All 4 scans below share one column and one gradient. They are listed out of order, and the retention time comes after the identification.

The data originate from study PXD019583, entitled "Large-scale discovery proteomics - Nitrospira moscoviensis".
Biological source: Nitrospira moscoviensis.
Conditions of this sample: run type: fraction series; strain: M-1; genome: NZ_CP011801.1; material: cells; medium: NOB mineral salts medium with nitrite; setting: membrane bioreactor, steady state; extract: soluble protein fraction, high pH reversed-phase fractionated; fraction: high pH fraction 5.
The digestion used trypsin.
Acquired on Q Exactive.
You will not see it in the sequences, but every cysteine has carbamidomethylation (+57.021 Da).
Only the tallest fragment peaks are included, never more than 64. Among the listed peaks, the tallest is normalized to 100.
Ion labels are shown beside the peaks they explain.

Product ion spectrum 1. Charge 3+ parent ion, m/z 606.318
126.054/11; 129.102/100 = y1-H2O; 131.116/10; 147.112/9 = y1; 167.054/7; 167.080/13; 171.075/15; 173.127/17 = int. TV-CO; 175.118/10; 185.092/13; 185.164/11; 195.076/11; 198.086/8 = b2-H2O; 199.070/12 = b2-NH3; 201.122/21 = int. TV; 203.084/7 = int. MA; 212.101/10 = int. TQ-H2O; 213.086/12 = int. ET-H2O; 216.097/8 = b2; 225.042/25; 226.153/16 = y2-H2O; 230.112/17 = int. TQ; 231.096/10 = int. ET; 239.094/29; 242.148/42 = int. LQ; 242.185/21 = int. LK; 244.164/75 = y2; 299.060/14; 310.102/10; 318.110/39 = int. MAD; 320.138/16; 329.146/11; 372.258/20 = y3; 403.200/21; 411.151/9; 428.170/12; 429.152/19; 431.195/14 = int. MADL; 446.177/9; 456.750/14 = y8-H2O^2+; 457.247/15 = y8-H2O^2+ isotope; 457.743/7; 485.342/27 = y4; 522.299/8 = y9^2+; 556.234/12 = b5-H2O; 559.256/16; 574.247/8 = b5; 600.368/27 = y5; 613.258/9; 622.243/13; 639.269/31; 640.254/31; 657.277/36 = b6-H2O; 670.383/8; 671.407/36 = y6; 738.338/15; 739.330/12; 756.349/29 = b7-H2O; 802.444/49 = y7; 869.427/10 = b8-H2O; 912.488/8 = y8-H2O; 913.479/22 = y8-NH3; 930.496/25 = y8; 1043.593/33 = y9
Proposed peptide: QSETQTVLQMADLKPK, probability 99%
Retention time: 60.5 min

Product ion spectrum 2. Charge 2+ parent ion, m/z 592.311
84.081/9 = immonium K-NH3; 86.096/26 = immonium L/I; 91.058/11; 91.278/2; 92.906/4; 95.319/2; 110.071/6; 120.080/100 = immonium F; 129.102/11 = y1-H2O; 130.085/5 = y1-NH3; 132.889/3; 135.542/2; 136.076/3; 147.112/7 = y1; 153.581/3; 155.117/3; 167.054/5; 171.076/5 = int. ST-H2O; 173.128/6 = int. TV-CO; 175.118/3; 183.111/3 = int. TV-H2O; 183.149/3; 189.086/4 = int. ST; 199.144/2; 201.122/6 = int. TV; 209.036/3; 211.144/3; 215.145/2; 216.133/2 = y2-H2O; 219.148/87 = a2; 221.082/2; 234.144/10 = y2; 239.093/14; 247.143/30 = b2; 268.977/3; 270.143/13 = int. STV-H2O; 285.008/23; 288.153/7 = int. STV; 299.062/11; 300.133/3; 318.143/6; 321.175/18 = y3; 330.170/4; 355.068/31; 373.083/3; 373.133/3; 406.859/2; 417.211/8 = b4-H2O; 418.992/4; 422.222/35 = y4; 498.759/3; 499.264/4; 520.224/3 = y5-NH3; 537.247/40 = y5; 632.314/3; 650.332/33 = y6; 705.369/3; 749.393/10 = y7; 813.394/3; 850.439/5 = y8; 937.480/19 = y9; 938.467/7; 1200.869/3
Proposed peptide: VFSTVIN(deam)TSSK, probability 99%
Retention time: 40.0 min

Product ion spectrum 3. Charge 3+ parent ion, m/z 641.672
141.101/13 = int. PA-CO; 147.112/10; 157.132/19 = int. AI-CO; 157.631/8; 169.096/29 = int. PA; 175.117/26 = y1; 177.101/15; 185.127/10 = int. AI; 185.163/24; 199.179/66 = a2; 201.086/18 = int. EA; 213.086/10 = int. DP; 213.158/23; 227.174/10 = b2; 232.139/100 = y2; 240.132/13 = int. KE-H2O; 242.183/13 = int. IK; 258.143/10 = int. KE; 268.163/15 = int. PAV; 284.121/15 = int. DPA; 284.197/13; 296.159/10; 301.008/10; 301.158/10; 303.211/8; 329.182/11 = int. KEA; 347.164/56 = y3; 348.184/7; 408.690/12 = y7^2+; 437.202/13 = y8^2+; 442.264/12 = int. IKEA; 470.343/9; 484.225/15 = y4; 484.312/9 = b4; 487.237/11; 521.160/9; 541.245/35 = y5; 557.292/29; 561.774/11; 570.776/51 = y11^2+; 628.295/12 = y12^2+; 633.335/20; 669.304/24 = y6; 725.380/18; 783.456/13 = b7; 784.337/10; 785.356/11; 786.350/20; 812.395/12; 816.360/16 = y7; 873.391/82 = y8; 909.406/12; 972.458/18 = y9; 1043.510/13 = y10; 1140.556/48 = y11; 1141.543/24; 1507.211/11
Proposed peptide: IIKEAIDPAVGFQGHN(deam)GR, probability 99%
Retention time: 47.3 min

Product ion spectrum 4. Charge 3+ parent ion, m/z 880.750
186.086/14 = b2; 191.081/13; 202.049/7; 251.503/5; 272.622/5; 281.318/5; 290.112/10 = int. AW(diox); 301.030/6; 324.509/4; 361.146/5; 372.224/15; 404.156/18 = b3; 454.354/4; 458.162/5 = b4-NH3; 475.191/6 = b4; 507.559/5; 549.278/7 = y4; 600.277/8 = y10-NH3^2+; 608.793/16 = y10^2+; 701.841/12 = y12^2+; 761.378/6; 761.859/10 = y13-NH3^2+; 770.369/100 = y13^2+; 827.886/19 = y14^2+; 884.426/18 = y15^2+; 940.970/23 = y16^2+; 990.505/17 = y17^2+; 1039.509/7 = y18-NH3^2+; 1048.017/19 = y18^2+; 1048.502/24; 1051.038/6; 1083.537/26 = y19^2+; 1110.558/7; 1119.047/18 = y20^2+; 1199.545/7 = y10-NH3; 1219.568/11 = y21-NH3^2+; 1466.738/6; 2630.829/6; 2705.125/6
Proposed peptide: NAW(diox)AADVIIDHSVPGNENRPNYR, probability 90%
Retention time: 63.0 min